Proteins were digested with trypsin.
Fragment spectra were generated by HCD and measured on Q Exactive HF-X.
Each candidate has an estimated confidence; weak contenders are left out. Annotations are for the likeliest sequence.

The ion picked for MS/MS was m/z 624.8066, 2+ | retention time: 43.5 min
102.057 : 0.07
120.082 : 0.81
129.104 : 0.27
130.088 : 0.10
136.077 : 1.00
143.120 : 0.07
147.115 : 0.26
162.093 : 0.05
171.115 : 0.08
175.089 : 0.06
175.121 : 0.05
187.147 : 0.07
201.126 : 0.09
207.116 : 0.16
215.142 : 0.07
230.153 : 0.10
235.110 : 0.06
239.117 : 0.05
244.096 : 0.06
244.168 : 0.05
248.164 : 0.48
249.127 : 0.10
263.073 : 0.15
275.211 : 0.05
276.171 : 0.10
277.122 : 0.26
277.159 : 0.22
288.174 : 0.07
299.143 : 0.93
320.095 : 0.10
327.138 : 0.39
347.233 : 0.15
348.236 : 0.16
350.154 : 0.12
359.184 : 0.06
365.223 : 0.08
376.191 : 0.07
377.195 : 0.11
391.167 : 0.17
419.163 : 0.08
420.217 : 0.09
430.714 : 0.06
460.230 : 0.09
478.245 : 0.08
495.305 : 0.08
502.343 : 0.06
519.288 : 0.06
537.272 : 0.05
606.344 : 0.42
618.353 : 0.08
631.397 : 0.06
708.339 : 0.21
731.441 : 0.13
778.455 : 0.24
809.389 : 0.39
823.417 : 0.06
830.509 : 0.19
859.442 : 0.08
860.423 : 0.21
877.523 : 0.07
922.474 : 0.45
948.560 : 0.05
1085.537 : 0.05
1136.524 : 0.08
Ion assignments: 120.082 = immonium F, 129.104 = y(1)-H2O, 130.088 = y(1)-NH3, 136.077 = immonium Y, 147.115 = y(1), 187.147 = int(LT-CO), 215.142 = int(LT), 244.096 = int(GDA), 277.159 = y(2)-NH3, 299.143 = a(2), 327.138 = b(2), 365.223 = y(3), 391.167 = int(GDAF), 537.272 = y(5), 708.339 = y(7), 809.389 = y(8), 922.474 = y(9), 1085.537 = y(10)
ID: YYLTGNGDAFK
Confidence: 99%
Modifications: none; Elemental formula: C58H81N13O18; Precursor mass error: +13.1 ppm; Bond coverage: 7 of 10; Species: Leuconostoc gasicomitatum; Precursor neutral mass: 1247.599 Da; Stretches of unproven order: G5-N6, G7-D8, A9-F10